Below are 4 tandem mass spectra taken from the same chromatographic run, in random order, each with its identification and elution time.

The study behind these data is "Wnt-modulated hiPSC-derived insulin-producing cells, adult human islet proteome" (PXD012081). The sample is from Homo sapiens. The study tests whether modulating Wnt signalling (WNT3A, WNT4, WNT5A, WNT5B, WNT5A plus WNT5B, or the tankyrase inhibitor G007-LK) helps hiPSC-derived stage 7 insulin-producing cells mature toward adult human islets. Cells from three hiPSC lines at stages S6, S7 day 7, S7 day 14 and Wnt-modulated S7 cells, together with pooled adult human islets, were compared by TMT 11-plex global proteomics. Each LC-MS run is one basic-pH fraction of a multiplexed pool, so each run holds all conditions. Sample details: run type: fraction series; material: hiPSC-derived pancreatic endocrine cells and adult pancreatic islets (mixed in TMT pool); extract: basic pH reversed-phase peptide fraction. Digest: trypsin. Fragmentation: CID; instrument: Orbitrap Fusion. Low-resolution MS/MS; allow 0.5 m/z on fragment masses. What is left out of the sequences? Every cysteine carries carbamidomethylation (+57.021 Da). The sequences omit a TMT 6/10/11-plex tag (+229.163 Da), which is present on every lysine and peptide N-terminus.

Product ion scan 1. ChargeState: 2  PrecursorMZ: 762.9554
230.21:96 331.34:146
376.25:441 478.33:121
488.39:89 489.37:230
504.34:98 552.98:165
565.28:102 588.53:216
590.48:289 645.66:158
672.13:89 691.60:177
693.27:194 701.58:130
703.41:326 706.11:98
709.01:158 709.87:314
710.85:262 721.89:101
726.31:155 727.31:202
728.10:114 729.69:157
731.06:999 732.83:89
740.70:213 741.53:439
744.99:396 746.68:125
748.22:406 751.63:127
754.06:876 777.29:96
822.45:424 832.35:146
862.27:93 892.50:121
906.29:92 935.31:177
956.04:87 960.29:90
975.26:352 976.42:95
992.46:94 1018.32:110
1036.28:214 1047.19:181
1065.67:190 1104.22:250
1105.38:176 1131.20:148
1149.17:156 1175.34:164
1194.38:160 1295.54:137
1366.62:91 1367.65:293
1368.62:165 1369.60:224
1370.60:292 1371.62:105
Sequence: TFSQELTLK [99%]
Peak labels: 331.34 b1, 376.25 y1, 478.33 b2, 489.37 y2, 565.28 b3, 590.48 y3, 693.27 b4, 703.41 y4, 754.06 p-H2O^2+, 822.45 b5, 832.35 y5, 935.31 b6, 960.29 y6, 1018.32 b7-H2O, 1036.28 b7, 1194.38 y8
Eluted at 99.1 min

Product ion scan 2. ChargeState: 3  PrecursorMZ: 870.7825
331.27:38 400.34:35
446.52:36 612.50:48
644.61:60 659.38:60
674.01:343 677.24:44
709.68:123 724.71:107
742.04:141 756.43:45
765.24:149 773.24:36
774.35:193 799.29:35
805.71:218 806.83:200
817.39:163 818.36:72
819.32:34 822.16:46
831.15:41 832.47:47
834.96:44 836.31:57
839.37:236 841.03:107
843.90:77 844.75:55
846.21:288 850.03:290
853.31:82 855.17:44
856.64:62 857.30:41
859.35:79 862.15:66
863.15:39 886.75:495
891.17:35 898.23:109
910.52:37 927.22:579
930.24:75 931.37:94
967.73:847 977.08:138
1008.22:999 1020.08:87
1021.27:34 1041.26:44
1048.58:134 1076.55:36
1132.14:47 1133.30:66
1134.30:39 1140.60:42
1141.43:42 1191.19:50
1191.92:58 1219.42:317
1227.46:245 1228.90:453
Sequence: TQAESALCQMQLETEKER [99%]
Peak labels: 659.38 b4, 817.39 b6, 818.36 b6 iso1, 841.03 y11^2+, 967.73 y14-H2O^2+, 1041.26 y15^2+, 1076.55 y16^2+, 1140.60 y17^2+
Eluted at 90.7 min

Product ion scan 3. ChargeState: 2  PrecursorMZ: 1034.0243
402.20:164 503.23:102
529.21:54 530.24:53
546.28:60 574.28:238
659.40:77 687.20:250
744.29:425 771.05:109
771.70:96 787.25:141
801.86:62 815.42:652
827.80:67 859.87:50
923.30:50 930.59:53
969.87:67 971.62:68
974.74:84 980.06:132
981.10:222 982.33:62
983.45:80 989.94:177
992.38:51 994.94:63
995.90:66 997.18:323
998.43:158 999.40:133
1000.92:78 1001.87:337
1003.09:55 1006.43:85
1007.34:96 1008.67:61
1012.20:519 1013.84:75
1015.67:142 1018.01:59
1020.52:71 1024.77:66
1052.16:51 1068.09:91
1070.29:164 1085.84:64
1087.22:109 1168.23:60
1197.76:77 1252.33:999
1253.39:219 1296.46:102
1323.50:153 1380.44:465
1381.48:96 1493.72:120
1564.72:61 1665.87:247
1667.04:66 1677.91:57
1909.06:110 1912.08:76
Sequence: GDTALGAPSAPEAFYAGSR [99%]
Peak labels: 402.20 b2, 503.23 b3, 546.28 a4, 574.28 b4, 659.40 a5, 687.20 b5, 744.29 b6, 771.05 y7, 787.25 a7, 815.42 b7, 997.18 y9, 1024.77 p-H2O^2+, 1068.09 y10, 1070.29 b10, 1252.33 y12, 1253.39 y12 iso1, 1296.46 b12, 1323.50 y13, 1380.44 y14, 1381.48 y14 iso1, 1493.72 y15, 1564.72 y16, 1665.87 y17, 1667.04 y17 iso1, 1677.91 b15
Eluted at 91.1 min

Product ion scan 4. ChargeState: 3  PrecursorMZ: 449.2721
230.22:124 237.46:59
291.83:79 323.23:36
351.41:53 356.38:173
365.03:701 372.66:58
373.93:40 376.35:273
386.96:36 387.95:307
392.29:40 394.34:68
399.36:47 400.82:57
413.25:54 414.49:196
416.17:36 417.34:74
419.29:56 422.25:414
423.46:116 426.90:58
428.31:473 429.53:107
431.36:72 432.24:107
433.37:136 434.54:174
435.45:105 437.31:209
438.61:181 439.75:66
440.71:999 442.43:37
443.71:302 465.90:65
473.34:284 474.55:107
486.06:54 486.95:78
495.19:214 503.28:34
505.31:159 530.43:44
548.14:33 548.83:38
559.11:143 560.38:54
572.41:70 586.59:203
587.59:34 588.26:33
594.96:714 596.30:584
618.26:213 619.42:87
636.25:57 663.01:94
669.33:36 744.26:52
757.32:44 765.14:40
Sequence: WSDRVPK [99%]
Peak labels: 365.03 y4^2+, 376.35 y1, 387.95 b4^2+, 416.17 b1, 422.25 y5^2+, 428.31 b5-H2O^2+, 437.31 b5^2+, 443.71 p-H2O^3+, 465.90 y6^2+, 473.34 y2, 503.28 b2, 572.41 y3, 618.26 b3, 619.42 b3 iso1
Eluted at 38.4 min